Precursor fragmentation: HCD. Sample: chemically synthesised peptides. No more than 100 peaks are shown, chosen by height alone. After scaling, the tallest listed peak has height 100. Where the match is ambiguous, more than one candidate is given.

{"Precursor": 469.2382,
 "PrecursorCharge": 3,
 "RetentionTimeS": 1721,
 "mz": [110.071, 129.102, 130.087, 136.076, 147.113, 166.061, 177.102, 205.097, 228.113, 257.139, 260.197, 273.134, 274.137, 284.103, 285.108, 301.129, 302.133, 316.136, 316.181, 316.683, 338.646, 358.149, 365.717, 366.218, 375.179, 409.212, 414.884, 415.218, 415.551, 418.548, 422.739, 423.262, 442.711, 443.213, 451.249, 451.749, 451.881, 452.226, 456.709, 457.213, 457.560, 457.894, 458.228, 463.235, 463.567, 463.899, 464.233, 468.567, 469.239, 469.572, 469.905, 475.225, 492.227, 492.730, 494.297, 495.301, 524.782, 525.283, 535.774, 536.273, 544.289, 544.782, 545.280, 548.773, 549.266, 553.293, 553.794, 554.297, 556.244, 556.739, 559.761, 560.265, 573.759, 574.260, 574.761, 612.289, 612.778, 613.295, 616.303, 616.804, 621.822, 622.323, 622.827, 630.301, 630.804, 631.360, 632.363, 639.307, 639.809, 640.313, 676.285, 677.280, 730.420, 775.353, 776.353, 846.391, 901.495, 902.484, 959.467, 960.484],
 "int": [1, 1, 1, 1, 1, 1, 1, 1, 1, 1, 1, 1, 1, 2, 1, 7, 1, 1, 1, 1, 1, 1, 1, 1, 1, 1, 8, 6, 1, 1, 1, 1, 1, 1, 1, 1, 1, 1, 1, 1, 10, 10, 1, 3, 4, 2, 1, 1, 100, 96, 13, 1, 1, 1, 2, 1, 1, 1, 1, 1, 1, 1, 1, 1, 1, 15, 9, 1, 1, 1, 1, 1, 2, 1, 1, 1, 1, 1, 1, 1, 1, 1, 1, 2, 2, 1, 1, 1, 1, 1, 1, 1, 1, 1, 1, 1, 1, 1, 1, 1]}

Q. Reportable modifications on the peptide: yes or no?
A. No modifications to list.

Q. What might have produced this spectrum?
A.
1) YHGFGNVHAYLK (99%)

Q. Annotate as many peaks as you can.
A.
110.071 → Imm-H
129.102 → y1-18
130.087 → y1-17
136.076 → Imm-Y
147.113 → y1
177.102 → int. GF-28
205.097 → int. GF
260.197 → y2
273.134 → a2
274.137 → a2 iso1
301.129 → b2
302.133 → b2 iso1
316.181 → y5(2+)
316.683 → y5(2+) iso1
338.646 → b6(2+)
358.149 → b3
365.717 → y6(2+)
366.218 → y6(2+) iso1
414.884 → y11(3+)
415.218 → y11(3+) iso1
415.551 → y11(3+) iso2
422.739 → y7(2+)
423.262 → y3
451.249 → y8(2+)
451.749 → y8(2+) iso1
456.709 → b8(2+)
457.213 → b8(2+) iso1
463.235 → prec-18(3+)
463.567 → prec-17(3+)
463.899 → prec-17(3+) iso1
464.233 → prec-17(3+) iso2
469.239 → prec(3+)
469.572 → prec(3+) iso1
469.905 → prec(3+) iso2
492.227 → b9(2+)
492.730 → b9(2+) iso1
494.297 → y4
495.301 → y4 iso1
524.782 → y9(2+)
525.283 → y9(2+) iso1
544.782 → y10-17(2+)
545.280 → y10-17(2+) iso1
553.293 → y10(2+)
553.794 → y10(2+) iso1
554.297 → y10(2+) iso2
573.759 → b10(2+)
574.260 → b10(2+) iso1
574.761 → b10(2+) iso2
621.822 → y11(2+)
622.323 → y11(2+) iso1
622.827 → y11(2+) iso2
630.301 → b11(2+)
630.804 → b11(2+) iso1
631.360 → y5
632.363 → y5 iso1
676.285 → b6
730.420 → y6
775.353 → b7
776.353 → b7 iso1
901.495 → y8